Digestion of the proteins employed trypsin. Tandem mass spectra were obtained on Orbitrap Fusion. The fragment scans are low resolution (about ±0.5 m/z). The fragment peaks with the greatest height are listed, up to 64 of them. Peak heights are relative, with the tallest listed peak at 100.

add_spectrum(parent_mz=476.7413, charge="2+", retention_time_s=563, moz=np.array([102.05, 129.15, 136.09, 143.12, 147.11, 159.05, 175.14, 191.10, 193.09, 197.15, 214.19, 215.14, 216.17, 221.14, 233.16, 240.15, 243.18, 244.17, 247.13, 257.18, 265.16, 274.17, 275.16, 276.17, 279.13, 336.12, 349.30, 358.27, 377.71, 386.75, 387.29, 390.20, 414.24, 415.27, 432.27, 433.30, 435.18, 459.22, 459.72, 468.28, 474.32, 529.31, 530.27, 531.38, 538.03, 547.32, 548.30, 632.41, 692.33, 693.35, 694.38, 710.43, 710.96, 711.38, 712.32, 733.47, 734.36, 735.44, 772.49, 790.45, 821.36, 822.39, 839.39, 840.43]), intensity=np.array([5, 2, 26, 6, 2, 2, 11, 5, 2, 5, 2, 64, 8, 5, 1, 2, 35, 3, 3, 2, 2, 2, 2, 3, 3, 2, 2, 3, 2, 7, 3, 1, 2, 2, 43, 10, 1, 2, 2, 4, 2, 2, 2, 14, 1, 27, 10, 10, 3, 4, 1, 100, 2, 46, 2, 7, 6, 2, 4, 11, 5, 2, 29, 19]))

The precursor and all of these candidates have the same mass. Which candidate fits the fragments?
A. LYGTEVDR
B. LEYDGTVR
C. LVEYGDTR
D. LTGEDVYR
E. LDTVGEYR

LEYDGTVR, labeled B.

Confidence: very strong
Ion assignments: imm Y = 136.09; y1 = 175.14; a2 = 215.14; b2 = 243.18; y2-17 = 257.18; y2 = 274.17; y3-17 = 358.27; y4-18 = 414.24; y4 = 432.27; y4+i = 433.30; y5-18 = 529.31; y5-17 = 530.27; y5 = 547.32; y5+i = 548.30; y6-18 = 692.33; y6-17 = 693.35; y6-17+i = 694.38; y6 = 710.43; y7-18 = 821.36; y7 = 839.39; y7+i = 840.43